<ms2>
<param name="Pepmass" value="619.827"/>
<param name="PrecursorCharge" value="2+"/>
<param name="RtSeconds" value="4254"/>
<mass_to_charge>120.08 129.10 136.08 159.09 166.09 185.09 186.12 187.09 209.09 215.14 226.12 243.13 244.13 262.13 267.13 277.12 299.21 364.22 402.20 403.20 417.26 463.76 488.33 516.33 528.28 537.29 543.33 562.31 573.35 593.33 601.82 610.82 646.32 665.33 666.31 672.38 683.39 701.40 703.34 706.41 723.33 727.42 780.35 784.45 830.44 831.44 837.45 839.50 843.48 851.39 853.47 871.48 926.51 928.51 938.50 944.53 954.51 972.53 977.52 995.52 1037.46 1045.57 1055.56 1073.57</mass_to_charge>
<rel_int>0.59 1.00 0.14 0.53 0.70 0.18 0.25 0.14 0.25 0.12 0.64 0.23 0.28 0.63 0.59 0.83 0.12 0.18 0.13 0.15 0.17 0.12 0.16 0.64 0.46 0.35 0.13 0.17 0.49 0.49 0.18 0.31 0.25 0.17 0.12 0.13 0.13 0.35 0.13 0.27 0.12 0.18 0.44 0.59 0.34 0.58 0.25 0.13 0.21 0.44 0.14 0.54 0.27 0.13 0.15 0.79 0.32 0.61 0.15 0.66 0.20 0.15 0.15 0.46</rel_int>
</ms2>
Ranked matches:
#1 DKGTMLGKIEF, probability 99%
Modifications: none | Monoisotopic mass: 1237.6377 Da | Share of listed intensity explained: 49% | Cleavages seen: 10 of 10 | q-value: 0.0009 | Organism: Homo sapiens | Neutral mass: 1237.639 Da | Order not shown by the fragments: none
Peak identities: {"120.08": "imm F", "166.09": "y1", "186.12": "internal KG", "215.14": "internal IE-CO", "226.12": "b2-H2O", "243.13": "internal IE", "244.13": "b2", "277.12": "y2-H2O", "299.21": "internal LGK", "402.20": "b4", "403.20": "internal GTML", "463.76": "b9-H2O 2+", "528.28": "b10-H2O 2+", "537.29": "b10 2+", "562.31": "y10 2+", "593.33": "y5", "610.82": "parent-H2O 2+", "646.32": "b6", "703.34": "b7", "706.41": "y6", "831.44": "b8", "837.45": "y7", "926.51": "b9-H2O", "938.50": "y8", "944.53": "b9", "977.52": "y9-H2O", "995.52": "y9", "1045.57": "a10", "1055.56": "b10-H2O", "1073.57": "b10"}

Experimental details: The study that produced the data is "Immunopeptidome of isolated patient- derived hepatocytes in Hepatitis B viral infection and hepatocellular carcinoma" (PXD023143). This one is from Homo sapiens. The samples were not digested with a protease. MS2 spectra: HCD, acquired on Orbitrap Fusion Lumos.